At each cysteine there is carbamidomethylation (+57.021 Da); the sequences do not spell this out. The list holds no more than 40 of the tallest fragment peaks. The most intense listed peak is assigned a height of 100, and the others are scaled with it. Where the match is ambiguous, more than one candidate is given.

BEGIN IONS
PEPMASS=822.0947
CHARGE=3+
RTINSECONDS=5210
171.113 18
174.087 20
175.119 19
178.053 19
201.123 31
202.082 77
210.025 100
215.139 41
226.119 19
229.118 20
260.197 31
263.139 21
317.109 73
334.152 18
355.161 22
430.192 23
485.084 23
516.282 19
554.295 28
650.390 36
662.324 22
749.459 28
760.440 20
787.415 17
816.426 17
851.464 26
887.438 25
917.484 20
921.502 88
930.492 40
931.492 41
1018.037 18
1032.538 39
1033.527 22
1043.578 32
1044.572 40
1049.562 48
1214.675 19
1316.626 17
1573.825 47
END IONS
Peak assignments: 171.113 [internal AV]; 174.087 [a2]; 201.123 [internal DI-CO]; 202.082 [b2]; 226.119 [internal PQ]; 229.118 [internal DI]; 260.197 [y2]; 317.109 [b3]; 334.152 [internal FW]; 355.161 [internal PQE]; 430.192 [b4]; 516.282 [y10-H2O 2+]; 650.390 [y6]; 749.459 [y7]; 787.415 [y15 2+]; 851.464 [y16 2+]; 921.502 [y9]; 1018.037 [y18 2+]; 1032.538 [y10-NH3]; 1049.562 [y10]; 1316.626 [b11]; 1573.825 [y15]
Candidate peptides:
1. NSDIFWKPQEAVQGDVGSFVLK (0.90)
Error: +7.6 ppm
Taxon: Homo sapiens
Measured neutral mass: 2463.262 Da
Order not fixed by the main ion series: N1-S2, F5-W6, P8-A11, G14-D15, G17-V20, L21-K22

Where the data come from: The biological material was derived from Homo sapiens. Sample details: material: lung tissue; clinical group: adjacent non-malignant lung tissue; method: nanoLC-MS/MS, Q Exactive Plus, data-dependent, label-free. The method of fragmentation was HCD.